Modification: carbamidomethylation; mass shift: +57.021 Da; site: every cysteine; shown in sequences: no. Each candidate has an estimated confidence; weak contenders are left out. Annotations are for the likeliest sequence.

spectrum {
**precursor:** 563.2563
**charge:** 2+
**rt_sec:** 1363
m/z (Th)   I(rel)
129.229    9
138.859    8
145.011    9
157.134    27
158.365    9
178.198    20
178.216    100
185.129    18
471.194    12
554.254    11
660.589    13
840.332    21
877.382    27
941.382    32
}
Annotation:
ion	m/z
y6	840.33
y7	941.38
y7++	471.19
b2	185.13
y7-CH4SO	877.38
a2	157.13
precursor-H2O++	554.25
Proposed sequence: ALTDM(+15.99)QQM(+15.99)R
Assignment confidence: 90%
Elemental formula: C43H76N14O17S2 | Monoisotopic mass: 1124.4954 Da | Matched intensity: 47% | Bond coverage: 2 of 8 | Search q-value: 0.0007 | Precursor neutral mass: 1124.498 Da | Stretches of unproven order: A1-L2, D4-R9

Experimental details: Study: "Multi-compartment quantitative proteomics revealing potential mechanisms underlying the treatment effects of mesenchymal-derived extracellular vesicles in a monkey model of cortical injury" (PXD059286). Biological source: Macaca mulatta. Sample conditions: material: depleted plasma; health: cortical injury of primary motor cortex; time: 14 days after injury (before second infusion). Protease for the digest: trypsin. Spectra were acquired by HCD fragmentation; the instrument was Orbitrap Fusion Lumos.